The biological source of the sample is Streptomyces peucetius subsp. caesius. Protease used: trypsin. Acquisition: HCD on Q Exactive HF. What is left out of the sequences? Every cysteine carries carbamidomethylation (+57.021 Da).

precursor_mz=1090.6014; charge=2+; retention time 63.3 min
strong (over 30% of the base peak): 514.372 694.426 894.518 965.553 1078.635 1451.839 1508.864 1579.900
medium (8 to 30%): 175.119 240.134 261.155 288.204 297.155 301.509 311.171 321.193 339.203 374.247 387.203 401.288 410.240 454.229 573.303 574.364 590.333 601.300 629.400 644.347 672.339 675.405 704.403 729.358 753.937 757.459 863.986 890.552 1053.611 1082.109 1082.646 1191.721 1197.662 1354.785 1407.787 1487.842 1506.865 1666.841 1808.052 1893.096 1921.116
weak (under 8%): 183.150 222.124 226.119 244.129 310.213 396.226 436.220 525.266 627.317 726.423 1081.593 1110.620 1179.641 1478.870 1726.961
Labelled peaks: y1 at 175.119 | y2 at 288.204 | y3 at 401.288 | y4 at 514.372 | y5 at 629.400 | y6 at 757.459 | y7 at 894.518 | y8 at 965.553 | y9 at 1078.635 | y10 at 1191.721 | y11 at 1354.785 | y12 at 1451.839 | y12(2+) at 726.423 | y13 at 1508.864 | y14 at 1579.900 | y15 at 1726.961 | y15(2+) at 863.986 | b2 at 240.134 | b3 at 339.203 | b4 at 454.229 | b5 at 601.300 | b6 at 672.339 | b7 at 729.358 | b2-H2O at 222.124 | b3-H2O at 321.193 | b4-H2O at 436.220 | a5 at 573.303 | parent-H2O(2+) at 1081.593 | internal AGP at 226.119
Proposed peptide: [Gln->pyro-Glu]-QKVDFAGPYLLAHQDLLIR - very strong, 99%
Formula: C102H158N26O27
Calculated mass: 2179.1790 Da
Precursor mass error: +4.3 ppm
Matched intensity: 62%
Bonds covered: 17 of 18
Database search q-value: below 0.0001
Precursor neutral mass: 2179.188 Da
Probable co-eluting peptide: RPVIIDPVYGSPLVTSLINK [z=2] - y2 at 261.155 | y6 at 675.405 | b6 at 694.426 | b8 at 890.552 | b9 at 1053.611 | b11 at 1197.662 | y14 at 1487.842 | b14 at 1506.865 | b18 at 1921.116